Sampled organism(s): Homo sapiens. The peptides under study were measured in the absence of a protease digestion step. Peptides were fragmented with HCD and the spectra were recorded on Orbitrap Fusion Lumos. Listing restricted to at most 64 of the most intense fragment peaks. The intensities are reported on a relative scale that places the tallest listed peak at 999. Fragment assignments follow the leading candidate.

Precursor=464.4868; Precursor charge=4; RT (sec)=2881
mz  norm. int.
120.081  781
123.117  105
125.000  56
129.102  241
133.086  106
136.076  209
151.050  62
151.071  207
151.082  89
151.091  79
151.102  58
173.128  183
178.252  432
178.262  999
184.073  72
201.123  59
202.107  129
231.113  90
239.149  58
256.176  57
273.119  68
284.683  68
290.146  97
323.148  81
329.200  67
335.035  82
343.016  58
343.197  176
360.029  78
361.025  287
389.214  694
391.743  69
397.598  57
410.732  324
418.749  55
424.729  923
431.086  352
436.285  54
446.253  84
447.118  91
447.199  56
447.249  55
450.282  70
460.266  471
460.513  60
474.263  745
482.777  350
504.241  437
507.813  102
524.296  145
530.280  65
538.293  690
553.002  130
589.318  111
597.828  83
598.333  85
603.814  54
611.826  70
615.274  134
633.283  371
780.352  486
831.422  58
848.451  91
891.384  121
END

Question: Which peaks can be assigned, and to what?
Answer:
290.15: y2 +RD
389.21: y3 +V
504.24: y4 +D
633.28: y5 +E
780.35: y6 +F
343.20: b6++
848.45: b7 +Y
424.73: b7++
474.26: b8++ +V
538.29: b9++ +Q
611.83: b10++ +F
273.12: y2-NH3
615.27: y5-H2O
891.38: y7-NH3
831.42: b7-NH3
256.18: int(VR)
120.08: imm. F
136.08: imm. Y

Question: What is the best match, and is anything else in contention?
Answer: RPRGFAYVQFEDVRD - 99%

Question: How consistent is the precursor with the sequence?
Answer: The mass error is +0.4 ppm, as the calculated m/z is 464.4866.

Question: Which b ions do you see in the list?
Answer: b6, b7, b8, b9 and b10.

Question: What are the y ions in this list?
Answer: y2, y3, y4, y5 and y6.